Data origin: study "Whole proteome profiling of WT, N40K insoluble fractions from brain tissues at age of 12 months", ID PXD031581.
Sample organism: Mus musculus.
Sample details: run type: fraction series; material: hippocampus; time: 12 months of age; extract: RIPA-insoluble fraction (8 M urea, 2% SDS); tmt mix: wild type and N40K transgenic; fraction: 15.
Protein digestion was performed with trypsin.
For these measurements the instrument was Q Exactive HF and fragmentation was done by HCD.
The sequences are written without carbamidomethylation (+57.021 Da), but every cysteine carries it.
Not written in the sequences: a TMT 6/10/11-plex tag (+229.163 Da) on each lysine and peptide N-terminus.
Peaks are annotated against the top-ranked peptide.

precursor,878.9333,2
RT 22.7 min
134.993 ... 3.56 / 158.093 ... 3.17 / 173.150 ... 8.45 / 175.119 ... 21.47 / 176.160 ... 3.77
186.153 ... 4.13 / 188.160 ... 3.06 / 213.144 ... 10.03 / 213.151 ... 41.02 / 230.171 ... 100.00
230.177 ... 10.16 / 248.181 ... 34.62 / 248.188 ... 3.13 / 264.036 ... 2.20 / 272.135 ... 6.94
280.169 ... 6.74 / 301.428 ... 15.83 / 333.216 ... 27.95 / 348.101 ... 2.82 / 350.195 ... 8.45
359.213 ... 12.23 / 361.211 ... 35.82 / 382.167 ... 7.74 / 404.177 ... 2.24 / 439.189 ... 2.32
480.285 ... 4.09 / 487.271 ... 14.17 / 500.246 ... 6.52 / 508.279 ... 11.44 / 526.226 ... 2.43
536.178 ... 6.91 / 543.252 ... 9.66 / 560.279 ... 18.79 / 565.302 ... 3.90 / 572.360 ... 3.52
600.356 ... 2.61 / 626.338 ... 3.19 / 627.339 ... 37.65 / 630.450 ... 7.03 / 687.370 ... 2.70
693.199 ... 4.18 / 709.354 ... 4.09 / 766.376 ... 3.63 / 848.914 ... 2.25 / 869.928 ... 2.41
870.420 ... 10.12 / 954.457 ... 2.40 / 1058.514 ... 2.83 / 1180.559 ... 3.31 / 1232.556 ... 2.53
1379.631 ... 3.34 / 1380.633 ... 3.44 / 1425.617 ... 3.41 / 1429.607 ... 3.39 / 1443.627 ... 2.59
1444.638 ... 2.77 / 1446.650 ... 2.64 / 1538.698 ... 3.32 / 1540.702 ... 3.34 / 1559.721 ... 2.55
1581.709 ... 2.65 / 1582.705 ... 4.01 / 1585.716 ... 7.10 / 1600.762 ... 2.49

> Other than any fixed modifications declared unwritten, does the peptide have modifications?
Negative.

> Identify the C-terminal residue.
It is arginine (R).

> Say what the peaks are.
175.12 [y1], 560.28 [y5], 361.21 [b1], 508.28 [b2], 565.30 [b3], 709.35 [b5], 766.38 [b6], 954.46 [b8], 158.09 [y1-NH3], 272.14 [y2-NH3], 543.25 [y5-NH3], 1232.56 [y13-NH3], 1379.63 [y14-NH3], 1180.56 [b10-NH3], 333.22 [a1], 480.29 [a2], 869.93 [p-H2O 2+], 870.42 [p-NH3 2+], 230.17 [cleaved tag], 1380.63 [y14-NH3 isotope]

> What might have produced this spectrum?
{"MFGGSGTSSRPSSNR": "99%"}

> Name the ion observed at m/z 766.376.
m/z 766.376 is assigned as b6, that is, the first 6 residues (MFGGSG), charge 1+.

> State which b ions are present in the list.
b1, b2, b3, b5, b6 and b8.

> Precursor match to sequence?
-0.3 ppm, based on a calculated m/z of 878.9335.